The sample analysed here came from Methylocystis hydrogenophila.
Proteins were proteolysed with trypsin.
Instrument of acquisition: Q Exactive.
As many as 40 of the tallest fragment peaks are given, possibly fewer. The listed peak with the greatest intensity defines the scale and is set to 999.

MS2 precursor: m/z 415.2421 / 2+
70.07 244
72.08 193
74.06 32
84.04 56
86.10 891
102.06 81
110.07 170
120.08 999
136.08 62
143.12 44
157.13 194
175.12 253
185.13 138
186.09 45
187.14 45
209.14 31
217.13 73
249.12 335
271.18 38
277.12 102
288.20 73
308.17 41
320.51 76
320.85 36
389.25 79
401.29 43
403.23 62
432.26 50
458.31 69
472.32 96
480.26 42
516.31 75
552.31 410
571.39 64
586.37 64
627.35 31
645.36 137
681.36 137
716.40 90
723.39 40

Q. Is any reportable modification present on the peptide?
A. No reportable modification.

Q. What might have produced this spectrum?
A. LAELLDR - very likely, 95%

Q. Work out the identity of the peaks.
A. y1 175.12, y3 403.23, y4 516.31, y5 645.36, y6 716.40, b2 185.13, y5-H2O 627.35, a2 157.13, immonium E-H2O 84.04, immonium L/I 86.10, immonium E 102.06

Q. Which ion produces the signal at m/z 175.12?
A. mz=175.12; ion=y1; description=the last residue (R), charge 1+

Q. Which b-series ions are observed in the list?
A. b2.

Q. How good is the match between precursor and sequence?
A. The theoretical m/z is 415.2425, which gives an error of -1.0 ppm.

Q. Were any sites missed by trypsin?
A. Missed sites: 0.